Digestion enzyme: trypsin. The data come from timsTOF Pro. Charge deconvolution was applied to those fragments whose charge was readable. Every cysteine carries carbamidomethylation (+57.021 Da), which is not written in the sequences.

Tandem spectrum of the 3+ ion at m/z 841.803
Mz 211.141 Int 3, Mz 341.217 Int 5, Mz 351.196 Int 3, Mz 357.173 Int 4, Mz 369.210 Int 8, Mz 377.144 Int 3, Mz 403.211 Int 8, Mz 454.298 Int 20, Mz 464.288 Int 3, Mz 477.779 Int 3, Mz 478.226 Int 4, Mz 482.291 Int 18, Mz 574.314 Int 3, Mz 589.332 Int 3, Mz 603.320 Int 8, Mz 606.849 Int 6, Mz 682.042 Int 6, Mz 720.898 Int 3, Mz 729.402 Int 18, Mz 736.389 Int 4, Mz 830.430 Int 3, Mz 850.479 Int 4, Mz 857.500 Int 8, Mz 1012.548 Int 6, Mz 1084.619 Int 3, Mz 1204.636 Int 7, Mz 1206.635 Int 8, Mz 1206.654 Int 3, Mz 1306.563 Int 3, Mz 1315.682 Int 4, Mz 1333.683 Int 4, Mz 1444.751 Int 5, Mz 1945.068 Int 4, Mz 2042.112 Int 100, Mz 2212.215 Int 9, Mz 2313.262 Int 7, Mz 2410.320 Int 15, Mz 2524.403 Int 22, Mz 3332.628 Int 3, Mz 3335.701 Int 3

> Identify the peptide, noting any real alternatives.
LPTGIPIVYELDQNLKPTKPMR
ID confidence: 99%

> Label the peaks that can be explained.
211.141 = b2; 341.217 = a4; 351.196 = b4-H2O; 357.173 = int(LDQ); 369.210 = b4; 403.211 = y3; 454.298 = a5; 464.288 = b5-H2O; 482.291 = b5; 606.849 = y10++; 720.898 = y12++; 729.402 = y6; 857.500 = y7; 1012.548 = y17-H2O++; 1084.619 = y9; 1945.068 = y16; 2042.112 = y17; 2212.215 = y19; 2313.262 = y20; 2410.320 = y21

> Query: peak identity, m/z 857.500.
What appears at m/z 857.500 is y7, namely the last 7 residues (KPTKPMR), charge 1+.